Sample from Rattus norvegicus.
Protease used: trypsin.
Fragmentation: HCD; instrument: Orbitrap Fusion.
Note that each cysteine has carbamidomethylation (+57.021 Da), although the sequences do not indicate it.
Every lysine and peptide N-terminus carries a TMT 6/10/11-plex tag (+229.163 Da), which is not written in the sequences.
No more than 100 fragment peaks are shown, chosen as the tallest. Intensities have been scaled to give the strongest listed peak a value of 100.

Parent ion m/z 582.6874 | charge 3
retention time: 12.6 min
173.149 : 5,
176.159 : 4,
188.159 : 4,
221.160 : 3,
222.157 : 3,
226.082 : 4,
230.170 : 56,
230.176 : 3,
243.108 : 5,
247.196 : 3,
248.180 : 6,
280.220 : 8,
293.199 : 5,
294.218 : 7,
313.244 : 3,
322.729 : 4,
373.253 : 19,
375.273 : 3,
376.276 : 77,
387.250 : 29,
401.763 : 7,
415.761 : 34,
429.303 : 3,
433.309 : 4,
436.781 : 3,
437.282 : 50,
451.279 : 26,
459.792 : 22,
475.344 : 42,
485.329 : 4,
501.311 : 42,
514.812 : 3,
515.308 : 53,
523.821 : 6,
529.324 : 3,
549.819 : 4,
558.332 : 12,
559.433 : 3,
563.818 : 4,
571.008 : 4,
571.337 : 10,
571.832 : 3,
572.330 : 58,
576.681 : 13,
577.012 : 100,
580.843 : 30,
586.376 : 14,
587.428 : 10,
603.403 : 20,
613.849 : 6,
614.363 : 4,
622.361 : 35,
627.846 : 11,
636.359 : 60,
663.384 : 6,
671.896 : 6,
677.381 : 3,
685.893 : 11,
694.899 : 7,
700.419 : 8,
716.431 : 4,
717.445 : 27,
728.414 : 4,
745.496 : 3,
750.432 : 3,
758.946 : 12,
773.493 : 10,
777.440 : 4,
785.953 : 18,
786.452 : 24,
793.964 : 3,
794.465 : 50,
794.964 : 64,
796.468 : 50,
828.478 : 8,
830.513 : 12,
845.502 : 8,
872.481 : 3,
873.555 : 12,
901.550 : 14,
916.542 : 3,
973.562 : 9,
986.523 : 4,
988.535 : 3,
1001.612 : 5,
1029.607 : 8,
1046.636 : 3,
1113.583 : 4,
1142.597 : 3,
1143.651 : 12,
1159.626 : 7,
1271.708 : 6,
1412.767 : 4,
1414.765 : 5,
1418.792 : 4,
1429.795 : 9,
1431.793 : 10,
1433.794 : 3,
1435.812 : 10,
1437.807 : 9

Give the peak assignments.
577.012 prec-NH3+++, 376.276 y1, 636.359 b8++, 572.330 b7++, 230.170 intact tag, 515.308 b6++, 475.344 y2, 415.761 b4++, 387.250 b3++, 717.445 y4, 451.279 b5++, 603.403 y3, 586.376 y3-NH3, 901.550 b5, 576.681 prec-H2O+++, 830.513 b4, 1143.651 b7, 873.555 a5, 627.846 b8-NH3++, 685.893 b9++, 773.493 b3, 587.428 b1, 973.562 y7, 828.478 y5-NH3, 1029.607 b6, 700.419 y4-NH3, 845.502 y5, 1159.626 y9, 294.218 b1++, 1271.708 b8, 243.108 QN internal, 1001.612 a6, 322.729 b2++, 563.818 b7-NH3++, 677.381 b9-NH3++, 745.496 a3, 1142.597 y9-NH3, 916.542 y6, 559.433 a1

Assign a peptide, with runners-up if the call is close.
1) KGEGAQNQVK	99%

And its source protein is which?
Ribosome-binding protein 1 (Rrbp1, F1M853), residues 230 to 239.

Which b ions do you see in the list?
b1, b2, b3, b4, b5, b6, b7, b8 and b9.

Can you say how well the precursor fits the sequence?
The m/z should be 582.6874 in theory, so the error is 0.0 ppm.

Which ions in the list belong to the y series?
y1, y2, y3, y4, y5, y6, y7 and y9.